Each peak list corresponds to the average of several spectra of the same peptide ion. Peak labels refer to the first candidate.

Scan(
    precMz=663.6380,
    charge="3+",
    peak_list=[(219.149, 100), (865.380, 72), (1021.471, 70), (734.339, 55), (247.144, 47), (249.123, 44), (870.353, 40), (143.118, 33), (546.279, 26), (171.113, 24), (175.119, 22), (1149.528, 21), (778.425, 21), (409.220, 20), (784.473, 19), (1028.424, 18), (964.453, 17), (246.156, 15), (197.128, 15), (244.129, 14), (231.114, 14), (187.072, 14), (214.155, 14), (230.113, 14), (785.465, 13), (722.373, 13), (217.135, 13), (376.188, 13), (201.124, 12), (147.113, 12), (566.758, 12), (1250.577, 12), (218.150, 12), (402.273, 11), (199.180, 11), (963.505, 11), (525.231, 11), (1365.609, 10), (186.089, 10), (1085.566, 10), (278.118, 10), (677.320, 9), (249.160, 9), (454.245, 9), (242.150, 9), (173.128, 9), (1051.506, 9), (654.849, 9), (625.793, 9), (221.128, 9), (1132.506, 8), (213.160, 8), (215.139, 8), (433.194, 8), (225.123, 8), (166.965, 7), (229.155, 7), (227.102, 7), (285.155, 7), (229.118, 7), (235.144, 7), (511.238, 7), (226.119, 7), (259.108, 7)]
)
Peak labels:
m/z 175.119: y1
m/z 186.089: int(QG)
m/z 219.149: a2
m/z 221.128: int(FT-CO)
m/z 230.113: int(TQ)
m/z 231.114: int(VM)
m/z 246.156: y2
m/z 247.144: b2
m/z 249.123: int(FT)
m/z 285.155: int(QGV)
m/z 376.188: b3
m/z 409.220: y3
m/z 433.194: y7²⁺
m/z 511.238: y9²⁺
m/z 525.231: int(FEFT)
m/z 546.279: y4
m/z 566.758: y10-NH3²⁺
m/z 625.793: y11²⁺
m/z 677.320: y5
m/z 734.339: y6
m/z 865.380: y7
m/z 964.453: y8
m/z 1021.471: y9
m/z 1132.506: y10-NH3
m/z 1149.528: y10
m/z 1250.577: y11
m/z 1365.609: y12
Candidate: VFEFTDTQGVMGMHYAR (99%)
Modifications: none; Calculated mass: 1987.8921 Da; Backbone bonds with an ion: 14 of 16; Protein's organism: Escherichia coli; Residues the ladder does not order: V1-F2, F4-T5

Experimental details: The material is from Escherichia coli. Fragmentation = HCD.